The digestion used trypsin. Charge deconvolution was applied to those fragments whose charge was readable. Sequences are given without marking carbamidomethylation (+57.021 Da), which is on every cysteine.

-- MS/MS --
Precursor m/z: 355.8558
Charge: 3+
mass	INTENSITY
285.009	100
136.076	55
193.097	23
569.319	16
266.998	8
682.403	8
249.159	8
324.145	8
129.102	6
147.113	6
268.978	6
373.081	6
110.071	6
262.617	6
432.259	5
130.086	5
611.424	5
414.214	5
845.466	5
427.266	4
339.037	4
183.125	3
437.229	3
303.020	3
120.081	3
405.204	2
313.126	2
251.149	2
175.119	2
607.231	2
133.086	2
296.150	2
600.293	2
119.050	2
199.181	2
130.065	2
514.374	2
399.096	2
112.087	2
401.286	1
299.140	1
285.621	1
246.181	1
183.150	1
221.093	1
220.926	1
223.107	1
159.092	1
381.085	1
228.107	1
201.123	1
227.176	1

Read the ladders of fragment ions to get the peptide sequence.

Precursor record: m/z 355.8558 | charge 3+ | neutral mass 1064.546 Da.

Start at 19.018 (water plus a proton) and follow the y series from the C-terminus:
y1 147.113: +128.095 = K
y2 246.181: +99.068 = V
y3 432.259: +186.078 = W
y4 569.319: +137.060 = H
y5 682.403: +113.084 = L/I
y6 845.466: +163.063 = Y
Subtract the last y ion from the whole peptide (MH+): 220.09 = a gap that could be G + Y

From these steps alone: <220.09>YLHWVK. Leu and Ile weigh the same, so both are written L.

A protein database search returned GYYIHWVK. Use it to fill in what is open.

220.09 = GY (calculated 220.085)
Total: 1064.544 Da calculated, 1064.546 Da from the precursor.

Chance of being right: 99%
Peak labels:
mz,ion
147.11,y1
246.18,y2
432.26,y3
569.32,y4
682.40,y5
845.47,y6
221.09,b2
129.10,y1-H2O
130.09,y1-NH3
193.10,a2
414.21,YIH internal
437.23,IHW internal
600.29,YIHW internal
110.07,immonium H
136.08,immonium Y
159.09,immonium W